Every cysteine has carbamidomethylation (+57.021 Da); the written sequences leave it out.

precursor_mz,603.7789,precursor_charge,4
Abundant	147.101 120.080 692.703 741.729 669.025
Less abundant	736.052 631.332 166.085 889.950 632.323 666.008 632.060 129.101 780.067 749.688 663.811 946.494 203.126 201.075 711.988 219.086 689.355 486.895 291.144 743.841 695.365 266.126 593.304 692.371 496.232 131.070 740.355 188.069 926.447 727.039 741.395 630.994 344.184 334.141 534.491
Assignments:
166.085: y1
926.447: y7
266.126: b2
593.304: b5
663.811: b12^2+
743.841: b13^2+
496.232: b13^3+
711.988: b18^3+
749.688: b19^3+
120.080: F immonium
Interpretation: HQQAKFGRNGSDCPDKFCLF, 0.90
Formula: C104H154N32O31S2; Explained intensity: 23%; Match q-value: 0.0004; Source protein: Lactotransferrin (LTF, P02788); Species: Homo sapiens; Order not fixed by the main ion series: H1-Q2, Q3-K5, F6-D12, P14-C18

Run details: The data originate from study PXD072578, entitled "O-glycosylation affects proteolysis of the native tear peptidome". Sampled organism(s): Homo sapiens. Endogenous (native) tear fluid peptides were profiled to characterise circulating O-glycopeptides and how O-glycan proximity affects proteolytic cleavage. Tear fluid from two individual donors and one pooled sample was analysed label-free without enzymatic digestion. Recorded for this sample: material: tear fluid; extract: endogenous peptides (10 kDa filtrate). No protease was used to prepare these peptides. How were the spectra acquired? On Orbitrap Eclipse, using HCD.